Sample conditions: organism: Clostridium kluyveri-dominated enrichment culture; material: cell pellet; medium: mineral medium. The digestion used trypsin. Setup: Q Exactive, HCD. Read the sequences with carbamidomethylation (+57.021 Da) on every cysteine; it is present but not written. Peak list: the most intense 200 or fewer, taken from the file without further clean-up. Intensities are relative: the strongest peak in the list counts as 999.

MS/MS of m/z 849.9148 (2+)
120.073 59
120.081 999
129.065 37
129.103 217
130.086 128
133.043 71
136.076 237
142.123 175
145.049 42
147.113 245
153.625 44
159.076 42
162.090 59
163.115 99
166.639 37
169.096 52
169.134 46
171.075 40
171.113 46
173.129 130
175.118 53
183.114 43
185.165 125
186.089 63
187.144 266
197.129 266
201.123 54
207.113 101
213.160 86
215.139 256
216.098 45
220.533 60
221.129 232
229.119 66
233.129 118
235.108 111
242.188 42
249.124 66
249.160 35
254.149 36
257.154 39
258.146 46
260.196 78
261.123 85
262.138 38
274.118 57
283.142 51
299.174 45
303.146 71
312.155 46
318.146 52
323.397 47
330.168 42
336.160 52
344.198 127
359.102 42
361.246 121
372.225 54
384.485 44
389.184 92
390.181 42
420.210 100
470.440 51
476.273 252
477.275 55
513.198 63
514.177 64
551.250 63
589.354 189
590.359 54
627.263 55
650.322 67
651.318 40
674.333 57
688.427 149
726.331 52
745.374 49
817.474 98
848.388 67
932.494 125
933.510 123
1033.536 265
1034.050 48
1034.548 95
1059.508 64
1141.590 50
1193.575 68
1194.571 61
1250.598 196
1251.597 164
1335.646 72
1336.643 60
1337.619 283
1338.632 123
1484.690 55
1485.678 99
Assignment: ITFSGCTDEVIDTLK
Confidence in the match: very high
Also possible: none
Modifications: only the fixed ones
Elemental formula: C73H119N17O27S
Explained intensity: 62%
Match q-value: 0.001
Ion assignments:
y1	147.113
y2	260.196
y3	361.246
y4	476.273
y5	589.354
y6	688.427
y7	817.474
y8	932.494
y9	1033.536
y10	1193.575
y11	1250.598
y12	1337.619
y13	1484.690
b2	215.139
y1-H2O	129.103
y1-NH3	130.086
y2-H2O	242.188
b2-H2O	197.129
b3-H2O	344.198
a2	187.144
internal VI-CO	185.165
internal EV-CO	201.123
internal FS-CO	207.113
internal VI	213.160
internal TF-CO	221.129
internal EV	229.119
internal FS	235.108
internal TF	249.124
internal IDT-H2O	312.155
internal IDT	330.168
F immonium	120.081
C(cam) immonium	133.043
y4 13C	477.275
y5 13C	590.359
y9 13C	1034.548
y10 13C	1194.571
y11 13C	1251.597
y12 13C	1338.632